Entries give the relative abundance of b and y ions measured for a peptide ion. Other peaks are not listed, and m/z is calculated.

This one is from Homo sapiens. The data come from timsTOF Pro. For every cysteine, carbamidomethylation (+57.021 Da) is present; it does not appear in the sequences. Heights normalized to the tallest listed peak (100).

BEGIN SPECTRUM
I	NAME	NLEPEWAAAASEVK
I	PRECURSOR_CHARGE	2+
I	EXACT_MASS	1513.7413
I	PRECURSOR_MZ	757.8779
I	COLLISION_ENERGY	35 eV
357.177 = 100.0 = b3+
1158.579 = 54.3 = y11+
675.367 = 38.9 = y7+
746.404 = 35.7 = y8+
533.293 = 29.6 = y5+
228.134 = 24.0 = b2+
604.330 = 20.3 = y6+
246.181 = 18.7 = y2+
375.224 = 17.9 = y3+
583.272 = 15.6 = b5+
1061.526 = 14.7 = y10+
462.256 = 14.0 = y4+
1269.575 = 10.0 = b12+
932.484 = 9.8 = y9+
769.352 = 8.6 = b6+
840.389 = 7.2 = b7+
1287.622 = 6.5 = y12+
454.230 = 6.3 = b4+
1053.500 = 2.8 = b10+
END SPECTRUM

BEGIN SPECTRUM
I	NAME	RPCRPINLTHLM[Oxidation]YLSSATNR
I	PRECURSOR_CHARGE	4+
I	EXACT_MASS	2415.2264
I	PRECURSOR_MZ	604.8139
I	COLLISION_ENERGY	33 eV
623.335 = 100.0 = b10++
635.311 = 44.4 = y6+
554.806 = 41.9 = b9++
748.395 = 34.4 = y7+
447.740 = 32.5 = b7++
548.279 = 31.7 = y5+
504.282 = 28.1 = b8++
654.822 = 22.0 = y11++
679.877 = 20.1 = b11++
753.395 = 19.6 = b12++
911.458 = 19.6 = y8+
390.210 = 17.6 = y3+
875.451 = 17.1 = y15++
285.650 = 16.0 = b4++
780.430 = 15.4 = b6+
289.162 = 13.2 = y2+
461.247 = 12.4 = y4+
923.978 = 12.1 = y16++
1058.494 = 9.9 = y9+
570.293 = 9.6 = b4+
1108.604 = 6.9 = b9+
END SPECTRUM

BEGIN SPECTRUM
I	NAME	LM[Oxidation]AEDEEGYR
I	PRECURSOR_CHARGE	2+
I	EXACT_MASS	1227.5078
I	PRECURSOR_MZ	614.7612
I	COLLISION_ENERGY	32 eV
968.396 = 100.0 = y8+
653.289 = 73.2 = y5+
524.246 = 58.3 = y4+
395.204 = 54.5 = y3+
338.182 = 52.4 = y2+
261.127 = 48.7 = b2+
332.164 = 30.5 = b3+
897.358 = 27.3 = y7+
768.316 = 26.7 = y6+
461.206 = 25.7 = b4+
834.319 = 23.5 = b7+
576.233 = 11.2 = b5+
1115.431 = 5.3 = y9+
END SPECTRUM

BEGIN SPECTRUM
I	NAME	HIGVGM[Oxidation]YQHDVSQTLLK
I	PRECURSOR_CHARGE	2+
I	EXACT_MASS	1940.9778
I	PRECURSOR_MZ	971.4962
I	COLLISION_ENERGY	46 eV
689.419 = 100.0 = y6+
308.172 = 95.2 = b3+
602.387 = 90.3 = y5+
407.240 = 87.1 = b4+
464.262 = 79.1 = b5+
611.297 = 72.6 = b6+
774.360 = 72.6 = b7+
1040.573 = 72.6 = y9+
474.329 = 67.7 = y4+
251.150 = 62.9 = b2+
788.488 = 61.3 = y7+
260.197 = 56.4 = y2+
902.419 = 56.4 = b8+
373.281 = 53.2 = y3+
1253.573 = 53.2 = b11+
1535.752 = 50.0 = y13+
1569.711 = 43.6 = b14+
1154.505 = 38.7 = b10+
1468.664 = 19.4 = b13+
903.515 = 16.1 = y8+
1168.632 = 16.1 = y10+
1340.605 = 16.1 = b12+
END SPECTRUM

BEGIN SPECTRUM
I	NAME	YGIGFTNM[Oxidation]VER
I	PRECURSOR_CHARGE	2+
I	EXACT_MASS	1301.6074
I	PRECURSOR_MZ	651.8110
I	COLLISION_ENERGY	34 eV
221.092 = 100.0 = b2+
912.424 = 72.1 = y7+
664.308 = 69.0 = y5+
765.356 = 56.6 = y6+
391.198 = 53.5 = b4+
550.265 = 50.4 = y4+
304.162 = 40.3 = y2+
969.446 = 33.3 = y8+
753.357 = 31.0 = b7+
1082.530 = 27.1 = y9+
538.266 = 24.8 = b5+
403.230 = 24.0 = y3+
639.314 = 18.6 = b6+
1139.551 = 17.8 = y10+
END SPECTRUM

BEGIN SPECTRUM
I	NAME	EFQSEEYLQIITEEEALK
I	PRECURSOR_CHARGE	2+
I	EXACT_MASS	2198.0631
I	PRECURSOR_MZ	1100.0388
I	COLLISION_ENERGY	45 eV
589.319 = 100.0 = y5+
750.294 = 58.0 = b6+
460.277 = 56.0 = y4+
718.362 = 54.0 = y6+
1154.500 = 53.0 = b9+
1267.584 = 52.0 = b10+
492.209 = 51.0 = b4+
405.177 = 48.0 = b3+
621.251 = 45.0 = b5+
1045.578 = 43.0 = y9+
331.234 = 40.0 = y3+
913.357 = 27.0 = b7+
1026.442 = 26.0 = b8+
1449.784 = 26.0 = y12+
1173.636 = 23.0 = y10+
932.494 = 20.0 = y8+
819.409 = 11.0 = y7+
1286.720 = 10.0 = y11+
END SPECTRUM

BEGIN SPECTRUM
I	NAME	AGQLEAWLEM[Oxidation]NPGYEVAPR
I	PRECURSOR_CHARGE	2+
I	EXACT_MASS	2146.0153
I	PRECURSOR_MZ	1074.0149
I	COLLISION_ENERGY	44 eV
756.367 = 100.0 = b7+
257.124 = 97.1 = b3+
571.320 = 95.2 = y5+
570.288 = 87.6 = b6+
272.172 = 86.7 = y2+
499.251 = 82.9 = b5+
888.457 = 77.1 = y8+
370.208 = 55.2 = b4+
734.383 = 55.2 = y6+
791.405 = 55.2 = y7+
1278.578 = 50.5 = y11+
869.452 = 41.9 = b8+
1002.500 = 36.2 = y9+
343.209 = 35.2 = y3+
1145.530 = 25.7 = b10+
1648.779 = 23.8 = y14+
442.277 = 20.9 = y4+
1391.662 = 20.0 = y12+
1149.536 = 13.3 = y10+
1577.742 = 12.4 = y13+
998.494 = 10.5 = b9+
END SPECTRUM

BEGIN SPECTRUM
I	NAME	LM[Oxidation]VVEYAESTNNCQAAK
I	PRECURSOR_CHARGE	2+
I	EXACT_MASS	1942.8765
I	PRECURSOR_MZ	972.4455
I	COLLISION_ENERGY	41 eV
360.195 = 100.0 = b3+
261.127 = 95.6 = b2+
459.264 = 82.3 = b4+
289.187 = 77.0 = y3+
951.449 = 54.9 = b8+
577.276 = 49.6 = y5+
906.410 = 48.7 = y8+
588.306 = 46.0 = b5+
751.370 = 44.2 = b6+
1193.521 = 44.2 = y11+
822.407 = 38.9 = b7+
1122.484 = 38.9 = y10+
1253.572 = 33.6 = b11+
805.362 = 20.3 = y7+
218.150 = 11.5 = y2+
993.442 = 9.7 = y9+
1356.585 = 9.7 = y12+
691.319 = 8.9 = y6+
END SPECTRUM

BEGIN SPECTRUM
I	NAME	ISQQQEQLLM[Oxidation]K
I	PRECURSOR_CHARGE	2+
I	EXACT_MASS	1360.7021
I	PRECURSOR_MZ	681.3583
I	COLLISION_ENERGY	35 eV
294.148 = 100.0 = y2+
457.241 = 79.8 = b4+
777.417 = 71.7 = y6+
714.342 = 65.7 = b6+
407.232 = 61.6 = y3+
585.299 = 57.6 = b5+
905.476 = 47.5 = y7+
1033.535 = 47.5 = y8+
520.316 = 44.4 = y4+
329.182 = 31.3 = b3+
648.375 = 24.2 = y5+
END SPECTRUM